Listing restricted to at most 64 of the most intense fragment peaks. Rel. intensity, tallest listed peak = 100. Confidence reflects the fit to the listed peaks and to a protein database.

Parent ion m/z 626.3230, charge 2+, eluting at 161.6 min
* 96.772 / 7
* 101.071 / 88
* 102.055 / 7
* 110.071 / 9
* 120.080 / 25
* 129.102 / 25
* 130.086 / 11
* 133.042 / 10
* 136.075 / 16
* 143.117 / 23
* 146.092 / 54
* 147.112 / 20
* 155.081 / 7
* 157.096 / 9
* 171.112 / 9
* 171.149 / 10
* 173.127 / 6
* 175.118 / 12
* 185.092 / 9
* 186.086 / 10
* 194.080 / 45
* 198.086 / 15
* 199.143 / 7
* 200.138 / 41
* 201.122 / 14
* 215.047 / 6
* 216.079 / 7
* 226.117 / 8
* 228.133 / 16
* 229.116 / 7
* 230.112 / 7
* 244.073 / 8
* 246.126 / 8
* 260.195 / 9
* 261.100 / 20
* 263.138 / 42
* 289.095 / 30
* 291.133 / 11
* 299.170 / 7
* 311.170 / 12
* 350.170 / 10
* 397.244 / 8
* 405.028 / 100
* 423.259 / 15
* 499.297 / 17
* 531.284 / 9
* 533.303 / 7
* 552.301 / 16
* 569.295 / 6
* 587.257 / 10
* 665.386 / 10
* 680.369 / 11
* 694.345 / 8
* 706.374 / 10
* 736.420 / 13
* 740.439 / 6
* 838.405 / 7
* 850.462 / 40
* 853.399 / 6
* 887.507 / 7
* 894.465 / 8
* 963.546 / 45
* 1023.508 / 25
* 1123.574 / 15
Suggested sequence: [+57.0215]-AC[+57.0215]LNAIEYLK (confidence 85%)
Chemical formula: C55H90N14O17S
Bond coverage: 9 of 9
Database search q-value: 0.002
Observed mass: 1250.631 Da
Stretches of unproven order: none
Fragment assignments:
101.071	a1
102.055	imm(E)
129.102	y1-H2O
130.086	y1-NH3
133.042	imm(C(cam))
136.075	imm(Y)
147.112	y1
260.195	y2
261.100	a2
289.095	b2
299.170	int LNA
423.259	y3
552.301	y4
587.257	b5
665.386	y5
736.420	y6
850.462	y7
963.546	y8
1123.574	y9

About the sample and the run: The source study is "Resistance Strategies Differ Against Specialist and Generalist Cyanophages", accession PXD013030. The sample: organism: Synechococcus; treatment: cyanophage infection. The protein sample was treated with trypsin for digestion. MS/MS on Q Exactive, fragmentation by HCD.